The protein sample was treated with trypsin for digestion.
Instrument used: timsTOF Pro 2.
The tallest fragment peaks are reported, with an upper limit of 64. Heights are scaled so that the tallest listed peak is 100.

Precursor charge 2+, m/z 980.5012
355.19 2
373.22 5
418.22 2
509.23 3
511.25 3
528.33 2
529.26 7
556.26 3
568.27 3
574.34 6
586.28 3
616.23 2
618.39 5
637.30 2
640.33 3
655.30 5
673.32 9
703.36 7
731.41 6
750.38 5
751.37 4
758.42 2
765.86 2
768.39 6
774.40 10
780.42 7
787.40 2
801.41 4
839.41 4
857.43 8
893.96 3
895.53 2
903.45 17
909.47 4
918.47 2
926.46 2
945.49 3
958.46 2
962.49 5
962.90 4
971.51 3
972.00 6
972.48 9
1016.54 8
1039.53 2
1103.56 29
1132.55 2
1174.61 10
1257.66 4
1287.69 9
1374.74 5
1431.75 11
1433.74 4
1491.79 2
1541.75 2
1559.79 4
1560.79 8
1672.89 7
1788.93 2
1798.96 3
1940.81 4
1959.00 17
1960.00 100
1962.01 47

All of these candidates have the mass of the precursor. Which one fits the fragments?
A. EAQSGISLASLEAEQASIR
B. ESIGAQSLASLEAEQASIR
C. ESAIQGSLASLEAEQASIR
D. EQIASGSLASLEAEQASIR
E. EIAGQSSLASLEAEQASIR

The peptide is ESAIQGSLASLEAEQASIR (C).

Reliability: 99%
What each peak is: 1960.00 is p | 1103.56 is y10 | 903.45 is y8 | 1431.75 is y14 | 774.40 is y7 | 1174.61 is y11 | 1287.69 is y12 | 673.32 is b7 | 1016.54 is y9 | 857.43 is b9 | 529.26 is b5 | 780.42 is y15^2 | 1672.89 is y16 | 703.36 is y6 | 574.34 is y5 | 768.39 is b8-H2O | 972.00 is p-NH3^2 | 1374.74 is y13 | 655.30 is b7-H2O | 839.41 is b9-H2O | 1559.79 is y15 | 568.27 is b6-H2O | 971.51 is p-H2O^2 | 586.28 is b6 | 511.25 is b5-H2O | 926.46 is b10-H2O | 1039.53 is b11-H2O